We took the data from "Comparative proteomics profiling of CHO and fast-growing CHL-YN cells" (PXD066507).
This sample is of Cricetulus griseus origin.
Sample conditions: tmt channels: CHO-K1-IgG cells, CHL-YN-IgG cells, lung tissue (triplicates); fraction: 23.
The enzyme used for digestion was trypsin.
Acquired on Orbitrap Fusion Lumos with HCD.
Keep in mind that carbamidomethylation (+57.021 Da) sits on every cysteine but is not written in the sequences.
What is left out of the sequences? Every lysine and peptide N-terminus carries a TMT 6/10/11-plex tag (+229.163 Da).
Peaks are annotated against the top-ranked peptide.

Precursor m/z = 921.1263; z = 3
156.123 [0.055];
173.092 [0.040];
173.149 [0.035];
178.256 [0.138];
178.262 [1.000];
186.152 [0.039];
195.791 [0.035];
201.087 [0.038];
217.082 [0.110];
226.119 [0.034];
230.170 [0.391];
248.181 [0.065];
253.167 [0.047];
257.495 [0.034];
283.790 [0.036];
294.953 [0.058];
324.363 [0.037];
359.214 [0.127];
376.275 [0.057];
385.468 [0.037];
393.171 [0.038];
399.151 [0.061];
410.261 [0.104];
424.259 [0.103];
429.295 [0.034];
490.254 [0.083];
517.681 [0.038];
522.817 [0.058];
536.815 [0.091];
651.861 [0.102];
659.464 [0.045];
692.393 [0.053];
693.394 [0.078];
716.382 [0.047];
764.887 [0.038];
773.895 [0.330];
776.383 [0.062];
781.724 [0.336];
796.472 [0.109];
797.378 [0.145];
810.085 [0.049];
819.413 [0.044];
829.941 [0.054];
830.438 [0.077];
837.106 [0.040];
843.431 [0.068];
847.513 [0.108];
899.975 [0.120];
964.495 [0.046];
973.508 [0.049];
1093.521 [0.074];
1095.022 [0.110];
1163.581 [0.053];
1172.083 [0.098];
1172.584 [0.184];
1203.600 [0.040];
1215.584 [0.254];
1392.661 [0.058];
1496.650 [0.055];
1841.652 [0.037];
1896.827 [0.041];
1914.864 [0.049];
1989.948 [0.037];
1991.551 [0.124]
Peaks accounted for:
217.08	y2-H2O
230.17	cleaved tag
359.21	b1
399.15	internal PEGD
424.26	b3++
490.25	b2
536.82	b5++
651.86	b7++
716.38	b8++
764.89	b9-H2O++
773.90	b9++
830.44	b10++
847.51	b3
899.98	b11-NH3++
964.50	b12-NH3++
1172.08	b16++
1172.58	b16++ isotope
1215.58	y11
1914.86	y17
Candidate peptides:
* EMKPQTEEDLREPEGDLAES [highly likely, 90%]
Modified residues: only the fixed ones; Monoisotopic mass: 2760.3529 Da; Precursor mass error: +1.5 ppm; Backbone bonds with an ion: 9 of 19; Organism: Cricetulus griseus; Order not fixed by the main ion series: P4-Q5, T6-E7, R11-D16, L17-S20